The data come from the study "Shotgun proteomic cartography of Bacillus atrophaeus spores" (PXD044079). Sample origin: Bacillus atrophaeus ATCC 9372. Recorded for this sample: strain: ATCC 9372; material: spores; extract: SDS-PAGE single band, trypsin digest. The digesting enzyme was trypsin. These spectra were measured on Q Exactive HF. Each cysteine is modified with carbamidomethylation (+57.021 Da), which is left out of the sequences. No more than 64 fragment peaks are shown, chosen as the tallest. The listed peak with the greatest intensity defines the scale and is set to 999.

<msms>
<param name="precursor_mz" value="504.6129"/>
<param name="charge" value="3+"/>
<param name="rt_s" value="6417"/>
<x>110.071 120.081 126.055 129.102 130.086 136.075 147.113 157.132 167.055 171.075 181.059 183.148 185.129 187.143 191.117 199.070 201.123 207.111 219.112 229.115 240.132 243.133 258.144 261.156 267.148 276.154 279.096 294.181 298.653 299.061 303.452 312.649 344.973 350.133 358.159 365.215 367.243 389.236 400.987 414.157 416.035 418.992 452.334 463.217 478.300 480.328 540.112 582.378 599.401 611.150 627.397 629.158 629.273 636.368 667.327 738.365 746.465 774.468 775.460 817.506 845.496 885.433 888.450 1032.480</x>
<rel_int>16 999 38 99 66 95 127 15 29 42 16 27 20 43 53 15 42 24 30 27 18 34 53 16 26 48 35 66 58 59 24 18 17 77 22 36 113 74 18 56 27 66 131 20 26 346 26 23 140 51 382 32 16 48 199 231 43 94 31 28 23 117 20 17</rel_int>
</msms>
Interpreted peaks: 120.081 imm(F), 627.397 b5, 480.328 b4, 738.365 y6, 667.327 y5, 599.401 a5, 452.334 a4, 147.113 y1, 885.433 y7, 367.243 b3, 129.102 y1-H2O, 136.075 imm(Y), 774.468 b6, 350.133 AYD internal, 389.236 y3, 130.086 y1-NH3, 191.117 FA-CO internal, 258.144 y2-H2O, 276.154 y2, 746.465 a6, 201.123 DL-CO internal, 279.096 YD internal, 243.133 LE internal, 219.112 FA internal, 817.506 a7, 229.115 DL internal, 845.496 b7, 358.159 DLE internal, 463.217 AYDL internal, 261.156 LF internal
Candidate sequences: {"RPILFFAYDLEK": 0.99}
Formula: C74H110N16O18 | Error: -1.0 ppm | Neutral mass: 1510.817 Da